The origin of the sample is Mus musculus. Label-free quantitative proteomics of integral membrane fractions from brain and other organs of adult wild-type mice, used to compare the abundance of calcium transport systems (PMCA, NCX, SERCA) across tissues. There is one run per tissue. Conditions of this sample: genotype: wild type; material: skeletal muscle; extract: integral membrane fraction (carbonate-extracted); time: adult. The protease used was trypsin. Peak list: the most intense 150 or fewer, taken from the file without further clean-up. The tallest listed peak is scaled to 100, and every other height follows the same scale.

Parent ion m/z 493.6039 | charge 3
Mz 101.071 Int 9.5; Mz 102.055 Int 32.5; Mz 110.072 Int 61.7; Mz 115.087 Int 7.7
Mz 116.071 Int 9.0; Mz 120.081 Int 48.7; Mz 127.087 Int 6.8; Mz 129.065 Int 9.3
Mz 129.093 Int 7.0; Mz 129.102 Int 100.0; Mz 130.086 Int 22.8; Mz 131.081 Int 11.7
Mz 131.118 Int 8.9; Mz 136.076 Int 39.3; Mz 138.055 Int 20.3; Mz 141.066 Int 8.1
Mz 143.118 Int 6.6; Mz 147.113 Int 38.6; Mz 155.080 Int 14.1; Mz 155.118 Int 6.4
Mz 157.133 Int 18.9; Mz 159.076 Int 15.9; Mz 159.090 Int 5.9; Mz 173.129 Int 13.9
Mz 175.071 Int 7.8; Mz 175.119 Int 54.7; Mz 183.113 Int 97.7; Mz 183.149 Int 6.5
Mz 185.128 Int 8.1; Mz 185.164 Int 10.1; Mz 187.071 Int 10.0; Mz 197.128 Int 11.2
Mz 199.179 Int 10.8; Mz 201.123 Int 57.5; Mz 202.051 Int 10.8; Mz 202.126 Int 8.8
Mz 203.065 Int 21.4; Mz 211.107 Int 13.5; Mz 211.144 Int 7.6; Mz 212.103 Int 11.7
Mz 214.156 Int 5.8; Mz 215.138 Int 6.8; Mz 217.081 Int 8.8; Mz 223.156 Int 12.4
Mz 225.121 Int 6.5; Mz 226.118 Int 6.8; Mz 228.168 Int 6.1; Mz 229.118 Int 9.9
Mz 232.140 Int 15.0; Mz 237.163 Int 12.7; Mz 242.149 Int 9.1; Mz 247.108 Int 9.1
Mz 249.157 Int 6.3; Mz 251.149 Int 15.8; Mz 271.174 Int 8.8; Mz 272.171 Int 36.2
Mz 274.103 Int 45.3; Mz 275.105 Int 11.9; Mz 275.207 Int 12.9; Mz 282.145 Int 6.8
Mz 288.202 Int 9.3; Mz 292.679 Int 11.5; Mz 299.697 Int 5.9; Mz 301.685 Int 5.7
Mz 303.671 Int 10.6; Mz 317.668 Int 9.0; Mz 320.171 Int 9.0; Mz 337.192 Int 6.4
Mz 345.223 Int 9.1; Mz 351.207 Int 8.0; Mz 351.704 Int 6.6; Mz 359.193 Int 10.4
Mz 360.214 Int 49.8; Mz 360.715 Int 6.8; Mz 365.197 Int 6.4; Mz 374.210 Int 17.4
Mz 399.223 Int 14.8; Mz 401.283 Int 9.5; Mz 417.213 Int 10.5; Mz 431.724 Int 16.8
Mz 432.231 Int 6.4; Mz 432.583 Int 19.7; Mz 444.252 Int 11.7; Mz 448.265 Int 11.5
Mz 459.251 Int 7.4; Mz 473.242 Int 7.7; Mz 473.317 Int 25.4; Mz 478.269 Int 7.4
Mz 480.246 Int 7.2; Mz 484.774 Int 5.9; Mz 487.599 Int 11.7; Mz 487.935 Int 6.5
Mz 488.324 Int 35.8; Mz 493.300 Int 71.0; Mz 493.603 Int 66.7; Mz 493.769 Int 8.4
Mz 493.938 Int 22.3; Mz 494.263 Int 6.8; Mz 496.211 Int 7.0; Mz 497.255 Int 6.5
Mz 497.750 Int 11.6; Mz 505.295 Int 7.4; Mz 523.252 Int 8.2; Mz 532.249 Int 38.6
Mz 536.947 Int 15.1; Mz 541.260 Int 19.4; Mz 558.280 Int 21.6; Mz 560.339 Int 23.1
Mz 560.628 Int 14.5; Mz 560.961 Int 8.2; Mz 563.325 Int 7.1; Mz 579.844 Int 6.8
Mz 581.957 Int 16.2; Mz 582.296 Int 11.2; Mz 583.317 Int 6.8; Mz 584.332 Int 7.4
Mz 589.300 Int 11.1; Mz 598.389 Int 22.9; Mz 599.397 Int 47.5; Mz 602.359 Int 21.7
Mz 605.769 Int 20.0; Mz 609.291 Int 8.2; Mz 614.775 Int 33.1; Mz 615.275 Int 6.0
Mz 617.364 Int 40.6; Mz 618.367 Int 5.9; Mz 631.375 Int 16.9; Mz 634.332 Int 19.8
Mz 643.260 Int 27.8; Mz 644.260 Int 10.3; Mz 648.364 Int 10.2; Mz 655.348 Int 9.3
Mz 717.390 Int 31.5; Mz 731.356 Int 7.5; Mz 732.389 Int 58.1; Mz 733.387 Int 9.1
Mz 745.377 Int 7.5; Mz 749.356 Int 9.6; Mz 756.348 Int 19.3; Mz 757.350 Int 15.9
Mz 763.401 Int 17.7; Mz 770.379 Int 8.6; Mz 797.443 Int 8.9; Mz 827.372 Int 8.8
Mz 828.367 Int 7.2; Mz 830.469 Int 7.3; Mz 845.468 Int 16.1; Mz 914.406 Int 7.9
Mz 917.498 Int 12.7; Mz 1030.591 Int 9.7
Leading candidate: RYKGELDESLLR
Estimated confidence: 99%
Next best: nothing close
Mass error: +0.7 ppm
Explained intensity: 21%
Bonds covered: 10 of 11
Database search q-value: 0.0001
Source protein: Myomesin-1 (Myom1, Q62234)
Location: 352-363
Stretches of unproven order: R1-Y2
Annotated peaks: imm(E) 102.06, imm(Y) 136.08, y1 175.12, y2-NH3 271.17, y2 288.20, b5 2+ 317.67, b2 320.17, b6 2+ 374.21, y3 401.28, b7 2+ 431.72, b3 448.27, precursor-H2O 3+ 487.60, precursor-H2O 3+ 13C 487.94, y4 488.32, precursor 3+ 493.60, precursor 3+ 13C 493.94, b4 505.30, y5 617.36, y5 13C 618.37, b5 634.33, y6 732.39, y6 13C 733.39, y7 845.47